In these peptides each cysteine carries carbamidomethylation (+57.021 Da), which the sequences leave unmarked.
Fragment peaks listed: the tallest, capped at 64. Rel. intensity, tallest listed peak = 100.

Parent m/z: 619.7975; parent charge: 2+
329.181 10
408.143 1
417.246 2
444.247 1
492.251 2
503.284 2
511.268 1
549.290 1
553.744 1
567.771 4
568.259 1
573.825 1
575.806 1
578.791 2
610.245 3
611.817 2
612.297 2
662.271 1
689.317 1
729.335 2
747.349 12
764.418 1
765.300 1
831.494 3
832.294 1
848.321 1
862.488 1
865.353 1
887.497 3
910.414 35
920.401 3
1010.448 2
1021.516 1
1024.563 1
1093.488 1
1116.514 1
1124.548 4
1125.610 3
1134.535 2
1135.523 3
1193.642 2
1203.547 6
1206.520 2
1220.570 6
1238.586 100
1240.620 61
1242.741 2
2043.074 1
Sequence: NK(hib)YEDEINK, 90%
Chemical formula: C53H83N13O21 | Theoretical neutral mass: 1237.5826 Da | Mass error: -1.8 ppm | Intensity explained: 56% | Bonds covered: 5 of 8 | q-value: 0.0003
Matched peaks:
329.181 10 b(2)
408.143 1 YED internal
417.246 2 ?
444.247 1 ?
492.251 2 b(3)
503.284 2 y(4)
511.268 1 ?
549.290 1 ?
553.744 1 ?
567.771 4 ?
568.259 1 ?
573.825 1 ?
575.806 1 ?
578.791 2 ?
610.245 3 ?
611.817 2 ?
612.297 2 ?
662.271 1 ?
689.317 1 ?
729.335 2 y(6)-18
747.349 12 y(6)
764.418 1 ?
765.300 1 ?
831.494 3 ?
832.294 1 ?
848.321 1 b(6)-17
862.488 1 ?
865.353 1 b(6)
887.497 3 ?
910.414 35 y(7)
920.401 3 ?
1010.448 2 ?
1021.516 1 ?
1024.563 1 ?
1093.488 1 ?
1116.514 1 ?
1124.548 4 y(8)
1125.610 3 ?
1134.535 2 ?
1135.523 3 ?
1193.642 2 ?
1203.547 6 ?
1206.520 2 ?
1220.570 6 ?
1238.586 100 precursor
1240.620 61 ?
1242.741 2 ?
2043.074 1 ?

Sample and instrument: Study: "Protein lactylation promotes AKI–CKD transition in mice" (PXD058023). Derived from Mus musculus. Sample conditions: material: kidney. The proteins were cleaved with trypsin. Mass spectrometer: timsTOF Pro. The software merged each recognised isotope cluster into one peak at charge 1.